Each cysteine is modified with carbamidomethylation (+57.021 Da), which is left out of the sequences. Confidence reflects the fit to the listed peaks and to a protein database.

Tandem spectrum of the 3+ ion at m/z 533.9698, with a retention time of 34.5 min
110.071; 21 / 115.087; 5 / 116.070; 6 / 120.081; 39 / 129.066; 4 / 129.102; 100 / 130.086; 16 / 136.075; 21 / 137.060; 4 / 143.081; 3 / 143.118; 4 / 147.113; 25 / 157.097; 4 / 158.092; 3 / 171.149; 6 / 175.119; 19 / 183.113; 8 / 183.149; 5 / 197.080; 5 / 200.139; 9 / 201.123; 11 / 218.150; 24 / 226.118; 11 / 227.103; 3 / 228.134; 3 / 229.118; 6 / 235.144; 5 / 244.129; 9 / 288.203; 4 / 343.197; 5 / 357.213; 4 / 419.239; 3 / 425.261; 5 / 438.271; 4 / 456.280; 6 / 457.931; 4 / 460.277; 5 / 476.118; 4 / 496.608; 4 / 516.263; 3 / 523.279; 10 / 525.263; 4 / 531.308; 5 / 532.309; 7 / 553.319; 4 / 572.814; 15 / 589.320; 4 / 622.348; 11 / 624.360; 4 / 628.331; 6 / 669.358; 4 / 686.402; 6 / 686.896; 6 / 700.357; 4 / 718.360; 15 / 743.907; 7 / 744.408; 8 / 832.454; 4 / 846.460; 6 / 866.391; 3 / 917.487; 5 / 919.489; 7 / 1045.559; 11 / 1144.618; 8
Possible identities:
* LDKVVGAAKEEIEAK	high
Mods: none
Error: -0.2 ppm
Share of listed intensity explained: 56%
Order taken from the database: G6-A7, I12-E13
What each peak is:
y1-H2O+: 129.10
y1-NH3+: 130.09
y1+: 147.11
y2-H2O+: 200.14
a2+: 201.12
y2+: 218.15
internal VGA: 228.13
b2+: 229.12
internal DKV: 343.20
b3+: 357.21
b4-H2O+: 438.27
b4+: 456.28
y13+++: 457.93
y4+: 460.28
y10++: 523.28
y11++: 572.81
y5+: 589.32
y12++: 622.35
y13++: 686.40
y6-H2O+: 700.36
y6+: 718.36
y14++: 743.91
y14++ M+1: 744.41
y7+: 846.46
y8+: 917.49
y10+: 1045.56
y11+: 1144.62

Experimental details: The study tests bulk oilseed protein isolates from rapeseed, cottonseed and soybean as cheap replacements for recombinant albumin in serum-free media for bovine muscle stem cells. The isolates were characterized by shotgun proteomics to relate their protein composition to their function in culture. Alkaline extraction (pH 12.5), acid precipitation (pH 4.5), resolubilization at pH 7.2, 3 kDa ultrafiltration; DTT/IAA, S-trap trypsin digestion; nanoLC C18 100-min gradient, Orbitrap Exploris 480 DDA. Conditions of this sample: organism: Brassica napus; material: rapeseed protein isolate; extract: alkaline extraction, acid precipitation, soluble at pH 7.2, ultrafiltration 3 kDa. Digestion was done with trypsin. Fragmentation by HCD; spectra measured on Orbitrap Exploris 480.